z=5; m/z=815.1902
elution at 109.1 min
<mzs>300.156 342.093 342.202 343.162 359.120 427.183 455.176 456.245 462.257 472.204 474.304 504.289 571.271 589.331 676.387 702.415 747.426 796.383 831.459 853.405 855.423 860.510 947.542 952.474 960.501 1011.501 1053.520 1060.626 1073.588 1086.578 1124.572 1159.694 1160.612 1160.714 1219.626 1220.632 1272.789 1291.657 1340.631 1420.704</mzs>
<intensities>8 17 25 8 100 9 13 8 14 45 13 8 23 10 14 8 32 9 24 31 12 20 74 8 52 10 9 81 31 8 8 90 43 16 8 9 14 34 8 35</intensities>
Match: VAAEAIDGQAAEVDYIGMPAVC[+57.0215]FTEPELATVGYSEAQAK 60%
Measured neutral mass: 4070.915 Da
Interpreted peaks: y(7)+ at 796.38 | y(8)+ at 853.41 | b(9)+ at 855.42 | y(9)+ at 952.47 | y(10)+ at 1053.52 | y(11)+ at 1124.57 | y(12)-H2O+ at 1219.63 | y(12)-H2O+ iso1 at 1220.63 | b(14)+ at 1340.63

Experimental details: The sample analysed here came from Staphylococcus aureus. The enzyme used for digestion was trypsin. Spectra were acquired on Q Exactive HF.